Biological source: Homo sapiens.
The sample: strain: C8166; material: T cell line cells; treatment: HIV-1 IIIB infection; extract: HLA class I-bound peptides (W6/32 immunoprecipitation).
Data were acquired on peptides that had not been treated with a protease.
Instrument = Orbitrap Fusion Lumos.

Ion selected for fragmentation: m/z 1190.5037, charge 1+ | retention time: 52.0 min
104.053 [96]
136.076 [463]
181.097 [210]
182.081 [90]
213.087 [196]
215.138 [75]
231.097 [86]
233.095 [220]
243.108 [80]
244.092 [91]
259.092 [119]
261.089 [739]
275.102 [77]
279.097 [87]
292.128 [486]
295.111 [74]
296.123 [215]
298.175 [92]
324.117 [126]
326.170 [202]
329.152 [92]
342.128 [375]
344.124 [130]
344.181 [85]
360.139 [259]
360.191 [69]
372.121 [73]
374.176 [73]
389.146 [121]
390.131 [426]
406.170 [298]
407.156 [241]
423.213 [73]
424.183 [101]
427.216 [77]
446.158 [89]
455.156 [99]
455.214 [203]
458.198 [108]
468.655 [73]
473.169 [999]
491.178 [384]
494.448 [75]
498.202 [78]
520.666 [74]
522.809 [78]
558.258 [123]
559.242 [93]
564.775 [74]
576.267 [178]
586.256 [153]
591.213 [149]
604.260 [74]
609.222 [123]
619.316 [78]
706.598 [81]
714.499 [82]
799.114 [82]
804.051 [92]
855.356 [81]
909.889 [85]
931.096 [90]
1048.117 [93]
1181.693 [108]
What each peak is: 473.17 -> b4-18; 261.09 -> b2; 136.08 -> immonium Y; 390.13 -> b3; 491.18 -> b4; 342.13 -> int EET-18; 406.17 -> y3-18; 360.14 -> int EET; 233.10 -> a2; 296.12 -> y2; 326.17 -> int ETI-18; 576.27 -> a5; 586.26 -> b5-18; 424.18 -> y3; 104.05 -> immonium M; 182.08 -> y1; 344.18 -> int ETI; 604.26 -> b5
Leading candidate: MEETIYQNY
Confidence: confident
PTMs: none; Elemental formula: C52H75N11O19S; Theoretical neutral mass: 1189.4961 Da; Error: +0.2 ppm; Explained intensity: 51%; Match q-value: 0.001; Protein match: DNA replication licensing factor MCM2 (MCM2, P49736); Location: 365-373; Neutral mass: 1189.496 Da